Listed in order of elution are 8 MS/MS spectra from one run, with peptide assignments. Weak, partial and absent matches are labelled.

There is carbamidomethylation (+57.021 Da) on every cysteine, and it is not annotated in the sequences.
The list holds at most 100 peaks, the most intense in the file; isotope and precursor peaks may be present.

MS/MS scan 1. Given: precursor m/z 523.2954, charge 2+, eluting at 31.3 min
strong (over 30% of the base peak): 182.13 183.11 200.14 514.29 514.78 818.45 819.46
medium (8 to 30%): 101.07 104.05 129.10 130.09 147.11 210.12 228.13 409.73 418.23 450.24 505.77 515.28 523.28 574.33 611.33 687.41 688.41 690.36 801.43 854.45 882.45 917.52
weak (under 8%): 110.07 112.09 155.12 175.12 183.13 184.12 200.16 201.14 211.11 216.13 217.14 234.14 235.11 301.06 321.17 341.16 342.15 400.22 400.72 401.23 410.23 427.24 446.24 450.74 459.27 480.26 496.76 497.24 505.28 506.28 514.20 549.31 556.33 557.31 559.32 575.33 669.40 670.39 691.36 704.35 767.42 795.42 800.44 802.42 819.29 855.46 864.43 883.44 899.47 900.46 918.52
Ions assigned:
m/z 147.11: y1 +K
m/z 234.14: y2 +S
m/z 418.23: y4 +PS
m/z 574.33: y5 +R
m/z 687.41: y6 +I
m/z 818.45: y7 +M
m/z 409.73: y7^2
m/z 917.52: y8 +V
m/z 459.27: y8^2
m/z 228.13: b2 +QV
m/z 899.47: b8
m/z 450.24: b8^2
m/z 129.10: y1-18
m/z 130.09: y1-17
m/z 216.13: y2-18
m/z 400.22: y4-18
m/z 557.31: y5-17
m/z 669.40: y6-18
m/z 670.39: y6-17
m/z 800.44: y7-18
m/z 801.43: y7-17
m/z 210.12: b2-18
m/z 211.11: b2-17
m/z 341.16: b3-18
m/z 342.15: b3-17
m/z 611.33: b5-17
m/z 795.42: b7-17
m/z 882.45: b8-17
m/z 101.07: a1
m/z 200.14: a2
m/z 514.29: parent-18^2
m/z 514.78: parent-17^2
m/z 401.23: MIR internal
m/z 104.05: immonium M
m/z 112.09: immonium R-17
m/z 201.14: a2 M+1
m/z 450.74: b8^2 M+1
m/z 515.28: parent-17^2 M+1
m/z 575.33: y5 M+1
m/z 688.41: y6 M+1
m/z 819.46: y7 M+1
m/z 918.52: y8 M+1
Sequence: QVMIRPSSK
Certainty: 99%
Elemental formula: C44H80N14O13S
Precursor mass error: +1.2 ppm

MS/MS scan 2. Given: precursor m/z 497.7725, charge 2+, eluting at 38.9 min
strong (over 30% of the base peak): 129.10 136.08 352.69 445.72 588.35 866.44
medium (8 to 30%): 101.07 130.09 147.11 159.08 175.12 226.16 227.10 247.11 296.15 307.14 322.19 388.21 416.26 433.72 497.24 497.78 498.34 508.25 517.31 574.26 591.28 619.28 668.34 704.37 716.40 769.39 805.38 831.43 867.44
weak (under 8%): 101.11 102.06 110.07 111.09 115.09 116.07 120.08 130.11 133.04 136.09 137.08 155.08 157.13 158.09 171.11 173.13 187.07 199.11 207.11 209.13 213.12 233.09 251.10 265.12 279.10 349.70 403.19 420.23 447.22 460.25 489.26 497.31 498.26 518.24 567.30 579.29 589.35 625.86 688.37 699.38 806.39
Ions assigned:
m/z 147.11: y1 +K
m/z 307.14: y2 +C
m/z 420.23: y3 +I
m/z 567.30: y4 +F
m/z 668.34: y5 +T
m/z 769.39: y6 +T
m/z 866.44: y7 +P
m/z 433.72: y7^2
m/z 226.16: b2 +KP
m/z 129.10: y1-18
m/z 130.09: y1-17
m/z 209.13: b2-17
m/z 101.11: a1
m/z 489.26: parent-17^2
m/z 447.22: PTTF internal
m/z 120.08: immonium F
m/z 133.04: immonium C(cam)
m/z 130.11: y1-18 M+1
m/z 867.44: y7 M+1
Sequence: KPTTFICK
Certainty: 50%
Other candidates: KPTTFLCK - 50%
The I/L forms fit the peaks equally well.

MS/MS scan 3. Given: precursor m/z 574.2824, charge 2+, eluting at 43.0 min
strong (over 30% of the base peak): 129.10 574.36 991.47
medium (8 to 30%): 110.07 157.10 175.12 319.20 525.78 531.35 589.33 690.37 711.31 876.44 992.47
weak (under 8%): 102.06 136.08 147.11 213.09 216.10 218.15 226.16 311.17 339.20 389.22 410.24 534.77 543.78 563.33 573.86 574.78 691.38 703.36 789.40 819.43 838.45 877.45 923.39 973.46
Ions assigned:
m/z 175.12: y1 +R
m/z 389.22: y3 +VD
m/z 589.33: y5 +TV
m/z 690.37: y6 +T
m/z 819.43: y7 +E
m/z 876.44: y8 +G
m/z 991.47: y9 +D
m/z 157.10: b2 +GV
m/z 973.46: b10
m/z 129.10: a2
m/z 102.06: immonium E
m/z 691.38: y6 M+1
m/z 877.45: y8 M+1
m/z 992.47: y9 M+1
Sequence: GVDGETTVVDR
Certainty: 99%
Elemental formula: C46H78N14O20
Precursor mass error: -1.2 ppm

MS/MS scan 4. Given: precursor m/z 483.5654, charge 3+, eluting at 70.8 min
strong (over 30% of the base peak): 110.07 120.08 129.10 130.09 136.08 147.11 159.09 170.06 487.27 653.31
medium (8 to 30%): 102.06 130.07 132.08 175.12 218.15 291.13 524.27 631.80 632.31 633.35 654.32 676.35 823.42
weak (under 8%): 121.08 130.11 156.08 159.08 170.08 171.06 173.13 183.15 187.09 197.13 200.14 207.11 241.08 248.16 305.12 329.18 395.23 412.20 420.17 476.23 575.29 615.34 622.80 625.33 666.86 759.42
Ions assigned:
m/z 147.11: y1 +K
m/z 218.15: y2 +A
m/z 476.23: y4 +EE
m/z 676.35: y6 +TV
m/z 823.42: y7 +F
m/z 631.80: y12^2
m/z 129.10: y1-18
m/z 130.09: y1-17
m/z 200.14: y2-18
m/z 329.18: y3-18
m/z 622.80: y12-18^2
m/z 102.06: immonium E
m/z 110.07: immonium H
m/z 120.08: immonium F
m/z 159.09: immonium W
m/z 121.08: immonium F M+1
m/z 130.11: y1-18 M+1
m/z 632.31: y12^2 M+1
Sequence: WGGSTHFTVEEAK
Certainty: 99%
Elemental formula: C65H93N17O21
Precursor mass error: +0.8 ppm

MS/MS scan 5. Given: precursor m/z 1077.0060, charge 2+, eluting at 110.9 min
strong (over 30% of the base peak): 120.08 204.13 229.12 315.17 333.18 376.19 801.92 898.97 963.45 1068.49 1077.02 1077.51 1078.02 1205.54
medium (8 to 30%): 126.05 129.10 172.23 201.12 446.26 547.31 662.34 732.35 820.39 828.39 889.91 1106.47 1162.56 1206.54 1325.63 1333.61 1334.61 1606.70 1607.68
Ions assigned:
m/z 204.13: y2 +GK
m/z 333.18: y3 +E
m/z 446.26: y4 +I
m/z 547.31: y5 +T
m/z 662.34: y6 +D
m/z 1162.56: y11
m/z 1325.63: y12 +Y
m/z 229.12: b2 +EV
m/z 376.19: b3 +F
m/z 828.39: b7
m/z 1106.47: b9 +YD
m/z 1205.54: b10 +V
m/z 1333.61: b11 +Q
m/z 1606.70: b14 +SAD
m/z 129.10: y1-18
m/z 315.17: y3-18
m/z 201.12: a2
m/z 1068.49: parent-17^2
m/z 120.08: immonium F
m/z 1206.54: b10 M+1
m/z 1334.61: b11 M+1
Sequence: EVFLSDHYDVQSADTIEGK
Certainty: 98%
Elemental formula: C94H141N23O35
Precursor mass error: +0.7 ppm

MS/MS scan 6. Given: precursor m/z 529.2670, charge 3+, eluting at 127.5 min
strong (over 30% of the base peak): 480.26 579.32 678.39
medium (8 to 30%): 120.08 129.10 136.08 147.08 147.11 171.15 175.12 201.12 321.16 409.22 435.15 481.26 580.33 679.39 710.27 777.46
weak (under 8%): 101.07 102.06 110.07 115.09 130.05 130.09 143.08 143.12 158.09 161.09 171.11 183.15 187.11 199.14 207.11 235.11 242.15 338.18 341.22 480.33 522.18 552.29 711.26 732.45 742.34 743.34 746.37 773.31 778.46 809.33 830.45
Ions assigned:
m/z 175.12: y1 +R
m/z 338.18: y2 +Y
m/z 409.22: y3 +A
m/z 480.26: y4 +A
m/z 579.32: y5 +V
m/z 678.39: y6 +V
m/z 777.46: y7 +V
m/z 710.27: b7
m/z 809.33: b8 +V
m/z 158.09: y1-17
m/z 321.16: y2-17
m/z 161.09: a2
m/z 115.09: AA-28 internal
m/z 143.08: AA internal
m/z 143.12: VA-28 internal
m/z 171.11: VA internal
m/z 171.15: VV-28 internal
m/z 199.14: VV internal
m/z 207.11: AY-28 internal
m/z 235.11: AY internal
m/z 242.15: VAA internal
m/z 341.22: VVAA internal
m/z 136.08: immonium Y
m/z 481.26: y4 M+1
m/z 580.33: y5 M+1
m/z 679.39: y6 M+1
m/z 711.26: b7 M+1
m/z 778.46: y7 M+1
Sequence: TSAYGDDVVVVAAYR
Certainty: 99%
Elemental formula: C70H108N18O24
Precursor mass error: +0.5 ppm

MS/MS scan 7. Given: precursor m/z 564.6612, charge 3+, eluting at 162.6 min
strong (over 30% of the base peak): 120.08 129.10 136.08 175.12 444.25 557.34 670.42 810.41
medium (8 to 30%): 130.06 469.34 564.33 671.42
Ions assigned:
m/z 175.12: y1 +R
m/z 444.25: y4 +APT
m/z 557.34: y5 +L
m/z 670.42: y6 +I
m/z 810.41: b8
m/z 671.42: y6 M+1
Sequence: LEQGDGPIVLILAPTR
Certainty: 90%
Elemental formula: C76H130N20O23
Precursor mass error: +0.0 ppm

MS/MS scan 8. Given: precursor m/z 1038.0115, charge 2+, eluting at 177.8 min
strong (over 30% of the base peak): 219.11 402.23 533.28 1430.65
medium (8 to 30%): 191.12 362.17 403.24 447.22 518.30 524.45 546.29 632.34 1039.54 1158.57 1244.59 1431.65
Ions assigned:
m/z 402.23: y4
m/z 533.28: y5 +M
m/z 632.34: y6 +V
m/z 1244.59: y12
m/z 1430.65: y14 +DA
m/z 219.11: b2 +AF
m/z 546.29: b5 +VDL
m/z 191.12: a2
m/z 518.30: a5
m/z 362.17: FVD internal
m/z 403.24: y4 M+1
m/z 1431.65: y14 M+1
Sequence: AFVDLVDASGYAYAVMPSAK
Certainty: 90%
Elemental formula: C95H143N21O29S
Precursor mass error: +0.2 ppm

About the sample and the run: Digestion: trypsin. MS instrument: Q Exactive.